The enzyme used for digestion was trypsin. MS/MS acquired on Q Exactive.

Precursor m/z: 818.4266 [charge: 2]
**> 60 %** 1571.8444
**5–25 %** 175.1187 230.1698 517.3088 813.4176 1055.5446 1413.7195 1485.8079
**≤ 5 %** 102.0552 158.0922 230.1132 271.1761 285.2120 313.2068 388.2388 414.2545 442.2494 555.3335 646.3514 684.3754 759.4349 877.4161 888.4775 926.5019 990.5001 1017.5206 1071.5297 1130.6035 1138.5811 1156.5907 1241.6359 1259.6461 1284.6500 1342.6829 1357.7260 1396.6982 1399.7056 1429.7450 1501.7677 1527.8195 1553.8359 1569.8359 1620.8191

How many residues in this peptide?
It has 11 residues.

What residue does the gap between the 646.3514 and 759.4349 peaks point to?
The difference is 113.0835, which corresponds to leucine or isoleucine (L/I), residue mass 113.0841.

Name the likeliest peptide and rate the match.
[TMT6plex]-M[Oxidation]ELEEIETQLR (very high, 99%)

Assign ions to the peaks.
102.0552 = imm. E, 158.0922 = y1-NH3, 175.1187 = y1, 230.1698 = whole tag, 271.1761 = y2-NH3, 442.2494 = b2-CH4SO, 517.3088 = y4, 555.3335 = b3-CH4SO, 646.3514 = y5, 684.3754 = b4-CH4SO, 759.4349 = y6, 813.4176 = b5-CH4SO, 877.4161 = b5, 888.4775 = y7, 926.5019 = b6-CH4SO, 990.5001 = b6, 1017.5206 = y8, 1055.5446 = b7-CH4SO, 1130.6035 = y9, 1156.5907 = b8-CH4SO, 1241.6359 = y10-H2O, 1259.6461 = y10, 1284.6500 = b9-CH4SO

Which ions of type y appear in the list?
y1, y4, y5, y6, y7, y8, y9 and y10.

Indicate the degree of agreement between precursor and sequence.
Referenced to the computed m/z of 818.4267, the error is -0.1 ppm.

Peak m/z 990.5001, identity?
m/z 990.5001 is assigned as b6, that is, the first 6 residues (MELEEI), charge 1+.